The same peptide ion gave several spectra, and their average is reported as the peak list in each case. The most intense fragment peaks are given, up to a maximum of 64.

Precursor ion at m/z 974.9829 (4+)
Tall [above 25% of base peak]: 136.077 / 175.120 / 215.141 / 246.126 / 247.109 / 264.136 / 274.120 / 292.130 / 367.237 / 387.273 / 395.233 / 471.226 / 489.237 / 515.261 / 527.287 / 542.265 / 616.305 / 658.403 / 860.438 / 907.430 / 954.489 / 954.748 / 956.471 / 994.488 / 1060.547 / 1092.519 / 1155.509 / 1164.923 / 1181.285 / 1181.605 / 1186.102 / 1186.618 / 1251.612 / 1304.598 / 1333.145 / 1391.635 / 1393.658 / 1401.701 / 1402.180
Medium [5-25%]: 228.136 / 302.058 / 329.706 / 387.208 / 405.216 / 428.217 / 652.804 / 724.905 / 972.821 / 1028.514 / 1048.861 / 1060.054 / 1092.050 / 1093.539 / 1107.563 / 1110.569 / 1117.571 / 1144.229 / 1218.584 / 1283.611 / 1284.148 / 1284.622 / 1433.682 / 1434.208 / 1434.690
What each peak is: 136.077 immonium Y | 175.120 y1 | 264.136 a2 | 274.120 b2-H2O | 292.130 b2 | 329.706 y5^2 | 387.273 y3 | 405.216 b3 | 489.237 b4-NH3 | 542.265 int. KYSY | 658.403 y5 | 994.488 b16-H2O^2 | 1060.054 y18-CH4SO^2 | 1060.547 y18-CH4SO^2 M+1 | 1092.050 y18^2 | 1107.563 y27^3 | 1164.923 y29^3 | 1251.612 y21-CH4SO^2 | 1283.611 y21^2 | 1393.658 b23-NH3^2 | 1401.701 y23-CH4SO^2 | 1402.180 b23^2 | 1433.682 y23^2
Proposed peptide: QYITALN[Deamidated]IIHYMHDKYSYEASLM[Oxidation]ALHDRDVIR
Confidence: favoured, 70%
Not ruled out: QYITALN[Deamidated]IIHYM[Oxidation]HDKYSYEASLMALHDRDVIR (outside chance, 20%)
These differ only in where the modification sits.
From protein: Formate acetyltransferase 1 (pflB, P09373)

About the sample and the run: The origin of the sample is Escherichia coli. Fragmentation mode: HCD.